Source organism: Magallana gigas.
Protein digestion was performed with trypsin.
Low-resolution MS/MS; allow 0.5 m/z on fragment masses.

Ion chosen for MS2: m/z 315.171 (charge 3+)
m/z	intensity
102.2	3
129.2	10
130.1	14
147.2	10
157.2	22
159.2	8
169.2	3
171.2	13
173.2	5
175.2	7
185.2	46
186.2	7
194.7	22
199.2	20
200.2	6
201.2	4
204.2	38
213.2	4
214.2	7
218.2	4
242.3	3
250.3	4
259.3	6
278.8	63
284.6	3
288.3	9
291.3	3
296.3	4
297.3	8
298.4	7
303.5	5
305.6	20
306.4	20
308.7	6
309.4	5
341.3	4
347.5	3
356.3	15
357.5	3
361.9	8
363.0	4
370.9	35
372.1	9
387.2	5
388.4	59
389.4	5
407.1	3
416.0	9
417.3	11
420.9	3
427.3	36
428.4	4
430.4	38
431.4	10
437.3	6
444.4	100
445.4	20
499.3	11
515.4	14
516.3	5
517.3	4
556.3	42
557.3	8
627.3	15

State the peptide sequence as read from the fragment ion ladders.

The precursor's neutral mass is 942.491 Da, given m/z 315.171 and charge 3+.

Starting from water plus a proton (19.018), the y series reads from the C-terminus:
y1 147.2: +128.2 = K/Q
y2 204.2: +57.0 = G
y4 388.4: +184.2 = maybe A + L/I, or P + S; order not shown
Whole peptide (MH+) minus the last y ion: 555.1 = a gap that this step does not resolve

b fragments, read from the N-terminus, starting with one proton (1.007):
b? 356.3: +355.3 = a gap that this step does not resolve
b? 427.3: +71.0 = A
b? 556.3: +129.0 = E
b? 627.3: +71.0 = A
Whole peptide (MH+, less water) minus the last b ion: 298.2 = a gap that this step does not resolve

Joining the ladders at b 627.3 and y 204.2: 113.0 = L/I

These singly charged ions give only part of the sequence: <355.3>AEALG(K/Q). Any L could be I.

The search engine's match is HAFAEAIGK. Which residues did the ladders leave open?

355.3: HAF, 355.164 by calculation
Peptide mass: 942.492 Da (calculated).

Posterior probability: 99%
Peak labels: [(129.2, "y1-H2O"), (130.1, "y1-NH3"), (147.2, "y1"), (194.7, "y4++"), (204.2, "y2"), (214.2, "b4++"), (259.3, "y5++"), (278.8, "b5++"), (356.3, "b3"), (357.5, "b3 M+1"), (361.9, "b7-H2O++"), (370.9, "b7++"), (388.4, "y4"), (389.4, "y4 M+1"), (427.3, "b4"), (428.4, "b4 M+1"), (499.3, "y5-H2O"), (556.3, "b5"), (557.3, "b5 M+1"), (627.3, "b6")]